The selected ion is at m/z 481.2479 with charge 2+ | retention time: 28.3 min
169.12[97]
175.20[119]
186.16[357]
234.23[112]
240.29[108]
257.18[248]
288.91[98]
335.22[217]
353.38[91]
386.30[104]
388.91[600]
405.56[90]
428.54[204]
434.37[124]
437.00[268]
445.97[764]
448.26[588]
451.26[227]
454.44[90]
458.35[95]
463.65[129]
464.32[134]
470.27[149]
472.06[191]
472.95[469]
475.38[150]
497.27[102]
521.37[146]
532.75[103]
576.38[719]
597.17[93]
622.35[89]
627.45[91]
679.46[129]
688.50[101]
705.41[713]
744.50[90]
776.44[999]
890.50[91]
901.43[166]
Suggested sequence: ANAEKLC(cam)R
Match confidence: 99%
Close rivals: none
Chemical formula: C38H68N14O13S; Calculated monoisotopic mass: 960.4811 Da; Error: +0.2 ppm; Share of listed intensity explained: 63%; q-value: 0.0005; Observed mass: 960.481 Da; Order not fixed by the main ion series: none
What each peak is:
169.12[97] b2-NH3+
175.20[119] y1+
186.16[357] b2+
234.23[112] ?
240.29[108] ?
257.18[248] b3+
288.91[98] y4++
335.22[217] y2+
353.38[91] y5++
386.30[104] b4+
388.91[600] y6++
405.56[90] ?
428.54[204] ?
434.37[124] ?
437.00[268] ?
445.97[764] y7++
448.26[588] y3+
451.26[227] ?
454.44[90] ?
458.35[95] ?
463.65[129] ?
464.32[134] ?
470.27[149] ?
472.06[191] ?
472.95[469] ?
475.38[150] ?
497.27[102] b5-NH3+
521.37[146] ?
532.75[103] ?
576.38[719] y4+
597.17[93] ?
622.35[89] ?
627.45[91] b6+
679.46[129] ?
688.50[101] ?
705.41[713] y5+
744.50[90] ?
776.44[999] y6+
890.50[91] y7+
901.43[166] ?

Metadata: Sampled organism(s): Pogona vitticeps. Proteins were cut into peptides with trypsin. Analysis was carried out on Orbitrap Fusion Lumos. MS2 resolution: low (0.5 m/z tolerance).